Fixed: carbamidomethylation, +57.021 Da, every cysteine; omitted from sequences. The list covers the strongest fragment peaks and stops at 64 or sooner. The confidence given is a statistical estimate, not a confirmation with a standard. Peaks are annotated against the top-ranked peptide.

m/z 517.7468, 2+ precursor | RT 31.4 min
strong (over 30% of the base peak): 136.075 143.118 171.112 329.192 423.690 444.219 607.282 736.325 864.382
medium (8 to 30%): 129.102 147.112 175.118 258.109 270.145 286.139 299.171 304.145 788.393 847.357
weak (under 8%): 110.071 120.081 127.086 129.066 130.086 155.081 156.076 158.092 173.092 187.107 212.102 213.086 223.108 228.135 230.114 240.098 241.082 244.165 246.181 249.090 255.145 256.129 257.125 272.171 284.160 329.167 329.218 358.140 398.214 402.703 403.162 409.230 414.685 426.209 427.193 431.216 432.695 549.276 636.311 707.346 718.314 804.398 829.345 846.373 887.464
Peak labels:
- 175.118: y1 +R
- 272.171: y2 +P
- 329.192: y3 +G
- 444.219: y4 +N(deam)
- 607.282: y5 +Y
- 304.145: y5(2+)
- 736.325: y6 +E
- 864.382: y7 +Q
- 432.695: y7(2+)
- 171.112: b2 +AV
- 299.171: b3 +Q
- 158.092: y1-NH3
- 255.145: y2-NH3
- 426.209: y4-H2O
- 427.193: y4-NH3
- 718.314: y6-H2O
- 846.373: y7-H2O
- 847.357: y7-NH3
- 423.690: y7-H2O(2+)
- 143.118: a2
- 127.086: internal-GP-CO
- 155.081: internal-GP
- 228.135: internal-VQ
- 230.114: internal-QE-CO
- 240.098: internal-QE-H2O
- 258.109: internal-QE
- 136.075: imm. Y
Leading candidate: AVQEYN(deam)GPR
Confidence: 99%
PTMs: deamidation on N6 | Chemical formula: C44H67N13O16 | Observed mass: 1033.479 Da

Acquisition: Experimental condition: organism: Brassica napus; material: rapeseed protein isolate; extract: alkaline extraction, acid precipitation, soluble at pH 7.2, ultrafiltration 3 kDa. Enzyme used for proteolysis: trypsin. The peptide ions were fragmented by HCD; the mass spectrometer was Orbitrap Exploris 480.